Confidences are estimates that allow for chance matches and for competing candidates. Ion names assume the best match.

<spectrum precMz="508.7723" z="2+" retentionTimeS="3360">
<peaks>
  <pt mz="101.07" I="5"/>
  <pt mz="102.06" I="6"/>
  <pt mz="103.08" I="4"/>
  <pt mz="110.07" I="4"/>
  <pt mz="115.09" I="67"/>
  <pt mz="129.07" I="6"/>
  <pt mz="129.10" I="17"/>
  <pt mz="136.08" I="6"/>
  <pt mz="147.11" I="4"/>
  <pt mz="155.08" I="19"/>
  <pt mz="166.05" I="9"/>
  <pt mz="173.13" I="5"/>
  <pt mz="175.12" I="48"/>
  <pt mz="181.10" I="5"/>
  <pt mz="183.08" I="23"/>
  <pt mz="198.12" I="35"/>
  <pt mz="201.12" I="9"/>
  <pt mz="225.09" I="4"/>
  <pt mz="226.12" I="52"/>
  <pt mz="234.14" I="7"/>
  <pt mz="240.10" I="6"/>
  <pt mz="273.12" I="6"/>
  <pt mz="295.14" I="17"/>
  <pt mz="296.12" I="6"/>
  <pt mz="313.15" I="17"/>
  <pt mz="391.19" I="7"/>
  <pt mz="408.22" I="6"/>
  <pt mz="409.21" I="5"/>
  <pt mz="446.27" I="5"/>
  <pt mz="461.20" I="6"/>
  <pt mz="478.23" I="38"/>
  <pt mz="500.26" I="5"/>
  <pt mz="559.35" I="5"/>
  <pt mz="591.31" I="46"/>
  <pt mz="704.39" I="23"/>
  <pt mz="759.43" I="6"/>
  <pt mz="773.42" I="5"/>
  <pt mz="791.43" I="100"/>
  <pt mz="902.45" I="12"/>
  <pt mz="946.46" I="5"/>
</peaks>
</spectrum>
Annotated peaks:
* 101.07 = imm. Q
* 173.13 = int(SL-28)
* 175.12 = y1
* 198.12 = a2
* 201.12 = int(SL)
* 226.12 = b2
* 273.12 = y2-17
* 295.14 = b3-18
* 313.15 = b3
* 391.19 = y3
* 408.22 = b4-18
* 409.21 = b4-17
* 461.20 = y4-17
* 478.23 = y4
* 500.26 = precursor-17^2+
* 591.31 = y5
* 704.39 = y6
* 773.42 = y7-18
* 791.43 = y7
* 902.45 = y8-17
Potential peptides:
1) [Delta:H(2)C(2)]-AQSLLSTDR (confidence 0.85)
Monoisotopic mass: 1015.5298 Da; Matched intensity: 67%; Bond coverage: 6 of 8; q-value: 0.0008; Protein: 26S proteasome non-ATPase regulatory subunit 11 (PSMD11, O00231); Protein positions: 12-20; Taxon: Homo sapiens; Precursor neutral mass: 1015.530 Da

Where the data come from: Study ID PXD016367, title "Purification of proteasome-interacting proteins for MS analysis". Source organism: Homo sapiens. Protease: trypsin. For these measurements the instrument was Q Exactive and fragmentation was done by HCD.